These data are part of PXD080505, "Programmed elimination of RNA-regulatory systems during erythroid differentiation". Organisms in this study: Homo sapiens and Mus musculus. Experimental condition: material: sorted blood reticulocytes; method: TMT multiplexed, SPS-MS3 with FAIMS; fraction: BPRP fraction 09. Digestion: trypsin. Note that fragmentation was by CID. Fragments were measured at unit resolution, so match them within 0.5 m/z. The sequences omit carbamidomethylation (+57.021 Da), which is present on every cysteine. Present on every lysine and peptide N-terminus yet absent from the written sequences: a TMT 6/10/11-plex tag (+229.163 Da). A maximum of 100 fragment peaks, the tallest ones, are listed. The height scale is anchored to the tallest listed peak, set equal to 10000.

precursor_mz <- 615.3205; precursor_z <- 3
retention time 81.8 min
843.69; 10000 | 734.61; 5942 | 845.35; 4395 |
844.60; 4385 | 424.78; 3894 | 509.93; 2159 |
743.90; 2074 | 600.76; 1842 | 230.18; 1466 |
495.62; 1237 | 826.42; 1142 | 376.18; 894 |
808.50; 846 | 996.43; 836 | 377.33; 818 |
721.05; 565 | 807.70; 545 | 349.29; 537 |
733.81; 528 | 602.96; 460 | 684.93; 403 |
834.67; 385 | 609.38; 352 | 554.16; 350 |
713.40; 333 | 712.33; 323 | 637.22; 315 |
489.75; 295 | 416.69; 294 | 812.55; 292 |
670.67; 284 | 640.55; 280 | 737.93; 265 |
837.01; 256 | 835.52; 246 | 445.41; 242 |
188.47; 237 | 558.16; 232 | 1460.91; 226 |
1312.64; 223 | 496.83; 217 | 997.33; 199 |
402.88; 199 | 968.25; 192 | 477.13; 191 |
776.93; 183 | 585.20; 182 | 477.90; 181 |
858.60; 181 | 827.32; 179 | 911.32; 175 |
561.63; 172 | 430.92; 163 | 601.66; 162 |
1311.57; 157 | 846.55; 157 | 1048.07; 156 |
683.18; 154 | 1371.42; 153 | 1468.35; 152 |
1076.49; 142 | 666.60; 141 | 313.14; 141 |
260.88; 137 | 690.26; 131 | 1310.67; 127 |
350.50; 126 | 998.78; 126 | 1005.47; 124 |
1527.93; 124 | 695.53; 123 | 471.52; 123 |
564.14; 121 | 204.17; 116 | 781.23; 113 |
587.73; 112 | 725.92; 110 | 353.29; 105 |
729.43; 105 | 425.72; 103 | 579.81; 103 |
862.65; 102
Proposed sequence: FPYMVEWYTK, carrying a sodium ion in place of a proton (+21.982 Da) at an undetermined site
Confidence: 0.90
Other possibilities: -
Precursor neutral mass: 1842.940 Da
Assignments: 230.18 (y2-H2O^2) | 349.29 (a1) | 376.18 (y1) | 489.75 (y5^2) | 509.93 (b6^2) | 602.96 (b7^2) | 637.22 (b3) | 640.55 (y3) | 734.61 (y9^2) | 808.50 (y4-H2O) | 826.42 (y4) | 827.32 (y4 M+1)